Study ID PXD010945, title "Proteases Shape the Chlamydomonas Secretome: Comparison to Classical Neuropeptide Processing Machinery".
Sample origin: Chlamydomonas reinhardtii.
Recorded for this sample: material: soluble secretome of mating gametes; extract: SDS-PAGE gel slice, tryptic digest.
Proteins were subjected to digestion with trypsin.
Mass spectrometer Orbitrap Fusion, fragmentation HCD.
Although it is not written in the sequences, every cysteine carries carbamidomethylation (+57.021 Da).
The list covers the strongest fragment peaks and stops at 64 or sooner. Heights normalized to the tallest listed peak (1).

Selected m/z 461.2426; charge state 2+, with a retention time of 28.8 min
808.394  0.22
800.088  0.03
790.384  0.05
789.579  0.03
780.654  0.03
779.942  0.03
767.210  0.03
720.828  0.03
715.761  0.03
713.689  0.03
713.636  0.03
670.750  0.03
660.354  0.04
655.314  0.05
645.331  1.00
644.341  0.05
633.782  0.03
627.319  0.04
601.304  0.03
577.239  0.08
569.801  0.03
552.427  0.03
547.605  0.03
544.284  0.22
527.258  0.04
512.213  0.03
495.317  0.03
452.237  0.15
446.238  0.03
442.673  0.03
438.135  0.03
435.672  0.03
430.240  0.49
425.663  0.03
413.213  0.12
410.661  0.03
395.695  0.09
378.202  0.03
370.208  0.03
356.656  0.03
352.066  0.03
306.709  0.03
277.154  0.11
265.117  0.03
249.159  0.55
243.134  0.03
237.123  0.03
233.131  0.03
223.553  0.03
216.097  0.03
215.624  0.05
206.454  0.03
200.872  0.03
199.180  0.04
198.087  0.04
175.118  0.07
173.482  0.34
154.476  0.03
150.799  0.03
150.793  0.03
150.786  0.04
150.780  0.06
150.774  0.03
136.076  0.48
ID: LYTNPASR
Reliability: very high, 99%
Lower-ranked matches: none
Mods: none
Intensity explained: 68%
Backbone bonds with an ion: 5 of 7
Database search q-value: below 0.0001
Source protein: Glutathione S-transferase (CHLRE_15g636800v5, A0A2K3CWI8)
Protein's organism: Chlamydomonas reinhardtii
Order not shown by the fragments: P5-S7
Identified fragments:
175.118: y1+
430.240: y4+
215.624: y4++
544.284: y5+
645.331: y6+
808.394: y7+
277.154: b2+
378.202: b3+
413.213: y4-NH3+
527.258: y5-NH3+
627.319: y6-H2O+
790.384: y7-H2O+
395.695: y7-H2O++
249.159: a2+
452.237: precursor-H2O++
198.087: internal TN-H2O
216.097: internal TN
237.123: internal YT-CO
265.117: internal YT
136.076: Imm-Y